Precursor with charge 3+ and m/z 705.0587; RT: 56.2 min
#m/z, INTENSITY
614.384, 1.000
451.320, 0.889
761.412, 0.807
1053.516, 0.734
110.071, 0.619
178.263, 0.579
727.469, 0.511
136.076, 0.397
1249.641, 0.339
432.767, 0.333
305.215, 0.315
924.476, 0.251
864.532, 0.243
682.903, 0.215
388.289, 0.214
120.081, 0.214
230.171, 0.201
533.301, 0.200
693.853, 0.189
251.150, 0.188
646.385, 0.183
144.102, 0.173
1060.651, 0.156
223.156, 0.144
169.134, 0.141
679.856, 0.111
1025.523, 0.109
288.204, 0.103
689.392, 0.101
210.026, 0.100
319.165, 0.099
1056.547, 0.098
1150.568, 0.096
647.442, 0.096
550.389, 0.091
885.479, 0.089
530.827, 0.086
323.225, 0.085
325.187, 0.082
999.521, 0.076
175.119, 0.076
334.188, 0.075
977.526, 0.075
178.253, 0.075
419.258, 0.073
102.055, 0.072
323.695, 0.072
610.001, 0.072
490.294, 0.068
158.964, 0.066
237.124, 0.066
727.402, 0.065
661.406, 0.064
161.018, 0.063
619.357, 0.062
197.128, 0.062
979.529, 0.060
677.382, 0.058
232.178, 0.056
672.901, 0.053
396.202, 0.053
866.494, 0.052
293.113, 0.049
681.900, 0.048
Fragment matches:
451.320 y1
614.384 y2
727.469 y3
864.532 y4
432.767 y4 2+
1060.651 y6
530.827 y6 2+
419.258 b1
533.301 b2
646.385 b3
761.412 b4
924.476 b5
1053.516 b6
1150.568 b7
1249.641 b8
693.853 b9 2+
1025.523 a6
169.134 internal PV-CO
197.128 internal PV
223.156 internal HL-CO
251.150 internal HL
293.113 internal YE
334.188 internal PVH
102.055 immonium E
110.071 immonium H
136.076 immonium Y
305.215 cleaved tag
What it could be:
1. (tmtpro)-NNIDYEPVHLYK(tmtpro) 0.99
Modifications: a TMTpro tag on the N-terminus and a TMTpro tag on K12
Share of listed intensity explained: 68%
Order not fixed by the main ion series: none

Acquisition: Material from Mus musculus was analysed. Experimental condition: material: heart. Digestion of the proteins employed trypsin. Instrument: Orbitrap Fusion Lumos; fragmentation: HCD.